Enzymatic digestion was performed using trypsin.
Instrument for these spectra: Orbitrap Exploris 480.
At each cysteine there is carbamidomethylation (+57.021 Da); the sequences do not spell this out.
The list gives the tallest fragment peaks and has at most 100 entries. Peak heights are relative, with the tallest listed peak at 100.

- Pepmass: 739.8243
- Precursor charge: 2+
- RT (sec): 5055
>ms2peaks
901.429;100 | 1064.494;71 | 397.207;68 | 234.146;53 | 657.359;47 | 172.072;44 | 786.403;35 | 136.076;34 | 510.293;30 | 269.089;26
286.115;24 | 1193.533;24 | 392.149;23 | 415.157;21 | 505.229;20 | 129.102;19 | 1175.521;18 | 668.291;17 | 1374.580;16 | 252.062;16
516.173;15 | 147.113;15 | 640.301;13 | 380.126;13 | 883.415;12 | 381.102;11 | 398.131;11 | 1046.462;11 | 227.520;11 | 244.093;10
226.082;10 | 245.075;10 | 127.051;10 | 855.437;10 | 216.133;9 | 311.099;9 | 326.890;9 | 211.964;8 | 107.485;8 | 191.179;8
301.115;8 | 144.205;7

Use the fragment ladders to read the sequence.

The precursor ion (m/z 739.8243, charge 2+) has a neutral mass of 1477.634 Da.

y ions: C-terminus first, starting mass water plus a proton (19.018):
y1 147.113: +128.095 = K
y2 234.146: +87.033 = S
y3 397.207: +163.061 = Y
y4 510.293: +113.086 = L/I
y5 657.359: +147.066 = F
y6 786.403: +129.044 = E
y7 901.429: +115.026 = tentatively D
y8 1064.494: +163.065 = Y
y9 1193.533: +129.039 = E
From the last y ion to the whole peptide (MH+): 285.11 = a gap of unknown composition

We read the b series from the N-terminus, starting from a proton (1.007):
b2 172.072: +171.065 = a gap (could be G + N, in either order)
b3 286.115: +114.043 = N
b4 415.157: +129.042 = E

The steps fix <171.065>NEY<115.026>EFLYSK, where a mass stands for residues that they leave open. L stands for leucine or isoleucine, which have the same mass.

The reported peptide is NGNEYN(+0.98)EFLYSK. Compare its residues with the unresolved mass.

171.065 = NG (calculated 171.064)
115.026 = N(+0.98) (calculated 115.027)
Its calculated mass is 1477.636 Da, and the precursor gives 1477.634.

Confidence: almost certain, 99%
Annotation: 129.102 y1-H2O, 136.076 imm. Y, 147.113 y1, 172.072 b2, 216.133 y2-H2O, 226.082 internal NE-H2O, 234.146 y2, 244.093 internal NE, 245.075 internal N(+0.98)E, 269.089 b3-NH3, 286.115 b3, 301.115 internal GNE, 397.207 y3, 398.131 b4-NH3, 415.157 b4, 505.229 internal N(+0.98)EFL, 510.293 y4, 657.359 y5, 786.403 y6, 883.415 y7-H2O, 901.429 y7, 1064.494 y8, 1175.521 y9-H2O, 1193.533 y9